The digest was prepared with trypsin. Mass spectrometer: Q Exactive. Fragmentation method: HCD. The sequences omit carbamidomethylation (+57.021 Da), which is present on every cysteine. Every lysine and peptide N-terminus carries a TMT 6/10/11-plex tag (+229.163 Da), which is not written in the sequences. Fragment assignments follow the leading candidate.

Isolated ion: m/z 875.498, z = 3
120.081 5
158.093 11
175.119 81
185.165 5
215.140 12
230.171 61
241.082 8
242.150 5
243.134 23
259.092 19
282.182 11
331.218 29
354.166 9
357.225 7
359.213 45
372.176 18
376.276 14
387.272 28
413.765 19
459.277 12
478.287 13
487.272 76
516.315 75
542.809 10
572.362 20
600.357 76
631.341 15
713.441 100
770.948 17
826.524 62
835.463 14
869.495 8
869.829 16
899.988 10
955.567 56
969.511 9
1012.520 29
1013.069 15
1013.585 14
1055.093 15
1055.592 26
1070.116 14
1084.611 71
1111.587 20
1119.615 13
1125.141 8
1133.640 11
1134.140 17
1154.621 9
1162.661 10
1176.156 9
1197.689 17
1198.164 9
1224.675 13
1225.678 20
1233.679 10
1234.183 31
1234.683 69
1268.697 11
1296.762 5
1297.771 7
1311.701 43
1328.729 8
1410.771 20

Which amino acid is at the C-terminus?
It is arginine (R).

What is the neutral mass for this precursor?
2623.472 Da = 3 × (m/z − 1.00728).

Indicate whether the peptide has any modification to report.
The answer is no.

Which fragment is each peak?
| m/z | ion |
|---|---|
| 175.12 | y1 +R |
| 387.27 | y3 +LV |
| 516.32 | y4 +E |
| 631.34 | y5 +D |
| 1328.73 | y11 |
| 770.95 | y13²⁺ +LV |
| 835.46 | y14²⁺ +E |
| 899.99 | y15²⁺ +E |
| 1013.07 | y17²⁺ +LL |
| 1133.64 | y19²⁺ +QL |
| 359.21 | b1 +E |
| 487.27 | b2 +Q |
| 600.36 | b3 +L |
| 713.44 | b4 +L |
| 826.52 | b5 +L |
| 955.57 | b6 +E |
| 1084.61 | b7 +E |
| 1197.69 | b8 +L |
| 1296.76 | b9 +V |
| 1055.09 | b16²⁺ |
| 1119.62 | b17²⁺ +E |
| 1176.16 | b18²⁺ +L |
| 158.09 | y1-NH3 |
| 1012.52 | y8-NH3 |
| 1111.59 | y9-NH3 |
| 1224.68 | y10-NH3 |
| 1311.70 | y11-NH3 |
| 1410.77 | y12-NH3 |
| 331.22 | a1 |
| 459.28 | a2 |
| 572.36 | a3 |
| 869.50 | precursor-H2O³⁺ |
| 869.83 | precursor-NH3³⁺ |
| 215.14 | internal LE-CO |
| 241.08 | internal EE-H2O |
| 242.15 | internal QL |
| 243.13 | internal LE |
| 259.09 | internal EE |
| 354.17 | internal LEE-H2O |
| 372.18 | internal LEE |
| 230.17 | cleaved tag |
| 1055.59 | b16²⁺ M+1 |
| 1134.14 | y19²⁺ M+1 |
| 1297.77 | b9 M+1 |

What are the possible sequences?
1) EQLLLEELVSLVNQRDELVR 0.99

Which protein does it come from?
EH domain-binding protein 1-like protein 1 (EHBP1L1, Q8N3D4), residues 1464 to 1483.